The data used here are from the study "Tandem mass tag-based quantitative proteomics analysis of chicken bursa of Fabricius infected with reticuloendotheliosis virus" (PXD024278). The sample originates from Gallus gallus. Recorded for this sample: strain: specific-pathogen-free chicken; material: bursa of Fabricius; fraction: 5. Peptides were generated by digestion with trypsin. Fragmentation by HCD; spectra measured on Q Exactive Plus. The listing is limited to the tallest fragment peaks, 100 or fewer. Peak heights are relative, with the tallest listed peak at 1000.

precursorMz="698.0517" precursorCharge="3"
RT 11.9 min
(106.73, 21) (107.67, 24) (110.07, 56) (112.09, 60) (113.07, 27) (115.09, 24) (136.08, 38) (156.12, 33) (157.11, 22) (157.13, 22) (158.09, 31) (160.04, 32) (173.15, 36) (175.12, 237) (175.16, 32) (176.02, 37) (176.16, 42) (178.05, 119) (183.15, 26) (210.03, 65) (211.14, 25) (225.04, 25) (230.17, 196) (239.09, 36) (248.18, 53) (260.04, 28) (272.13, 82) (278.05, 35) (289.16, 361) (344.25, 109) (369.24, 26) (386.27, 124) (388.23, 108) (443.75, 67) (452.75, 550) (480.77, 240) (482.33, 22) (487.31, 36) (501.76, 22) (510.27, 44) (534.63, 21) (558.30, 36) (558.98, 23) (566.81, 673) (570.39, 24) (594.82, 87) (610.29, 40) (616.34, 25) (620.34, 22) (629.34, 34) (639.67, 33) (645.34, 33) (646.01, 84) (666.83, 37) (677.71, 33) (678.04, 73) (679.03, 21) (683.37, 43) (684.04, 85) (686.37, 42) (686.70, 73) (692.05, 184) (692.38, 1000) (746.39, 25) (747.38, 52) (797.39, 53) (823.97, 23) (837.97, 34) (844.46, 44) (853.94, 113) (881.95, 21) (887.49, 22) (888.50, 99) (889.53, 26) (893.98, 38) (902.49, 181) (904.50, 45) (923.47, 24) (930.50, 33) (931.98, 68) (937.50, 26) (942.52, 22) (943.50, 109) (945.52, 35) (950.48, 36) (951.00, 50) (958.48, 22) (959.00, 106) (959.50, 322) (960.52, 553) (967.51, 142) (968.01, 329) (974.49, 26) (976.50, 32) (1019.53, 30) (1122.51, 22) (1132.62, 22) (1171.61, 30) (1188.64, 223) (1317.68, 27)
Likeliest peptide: [TMT6plex]-RLASTSDIDEK[TMT6plex]ENR - 0.99
Mods: a TMT 6/10/11-plex tag on the N-terminus and a TMT 6/10/11-plex tag on K11
Calculated mass: 2091.1326 Da
Mass error: +0.3 ppm
Matched intensity: 68%
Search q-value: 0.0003
Measured neutral mass: 2091.133 Da
Order not shown by the fragments: S4-D7
Peak assignments: 175.12 = y1 | 289.16 = y2 | 388.23 = y4++ | 904.50 = y5 | 452.75 = y5++ | 1019.53 = y6 | 510.27 = y6++ | 1132.62 = y7 | 566.81 = y7++ | 797.39 = y12++ | 853.94 = y13++ | 386.27 = b1 | 570.39 = b3 | 960.52 = b7 | 480.77 = b7++ | 1188.64 = b9 | 594.82 = b9++ | 1317.68 = b10 | 837.97 = b11++ | 902.49 = b12++ | 959.50 = b13++ | 157.11 = y1-H2O | 158.09 = y1-NH3 | 272.13 = y2-NH3 | 887.49 = y5-NH3 | 443.75 = y5-H2O++ | 501.76 = y6-NH3++ | 558.30 = y7-NH3++ | 482.33 = b2-NH3 | 942.52 = b7-H2O | 943.50 = b7-NH3 | 1171.61 = b9-NH3 | 893.98 = b12-NH3++ | 951.00 = b13-NH3++ | 692.05 = precursor-H2O+++ | 692.38 = precursor-NH3+++ | 487.31 = internal-EK[TMT6plex] | 112.09 = Imm-R-NH3 | 230.17 = intact tag